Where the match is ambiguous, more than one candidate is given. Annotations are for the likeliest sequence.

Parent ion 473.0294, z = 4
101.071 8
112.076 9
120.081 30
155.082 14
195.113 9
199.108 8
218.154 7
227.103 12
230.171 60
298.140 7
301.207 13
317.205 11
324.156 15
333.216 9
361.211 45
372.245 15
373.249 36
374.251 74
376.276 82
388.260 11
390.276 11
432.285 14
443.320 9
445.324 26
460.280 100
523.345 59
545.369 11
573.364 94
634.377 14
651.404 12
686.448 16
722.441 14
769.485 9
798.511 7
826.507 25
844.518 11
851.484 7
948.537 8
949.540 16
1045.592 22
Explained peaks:
y1: 376.276
y2: 523.345
y3: 651.404
y4: 722.441
y5: 851.484
y6: 948.537
y7: 1045.592
b1: 361.211
b2: 460.280
b3: 573.364
b4: 686.448
b6: 844.518
y3-17: 634.377
b5-18: 769.485
b6-18: 826.507
a1: 333.216
a2: 432.285
a3: 545.369
internal GP: 155.082
internal PP: 195.113
internal PE-28: 199.108
internal PE: 227.103
internal PEA: 298.140
internal PPE: 324.156
imm Q: 101.071
imm F: 120.081
whole tag: 230.171
Peptide: (+229.16)-MVIITGPPEAQFK(+229.16)
Confidence: very high, 99%
Elemental formula: C82[13C]8H147N17[15N]2O22S; Calculated mass: 1888.0898 Da; Share of listed intensity explained: 75%; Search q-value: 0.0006; Measured neutral mass: 1888.088 Da; Residues the ladder does not order: T5-G6

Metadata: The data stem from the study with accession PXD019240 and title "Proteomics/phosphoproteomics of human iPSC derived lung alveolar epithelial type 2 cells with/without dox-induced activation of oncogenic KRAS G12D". Species: Homo sapiens. Proteins were subjected to digestion with trypsin. For these measurements the instrument was Q Exactive HF-X. The peak lists were processed by MaxQuant, which moves fragments of known charge to their 1+ m/z.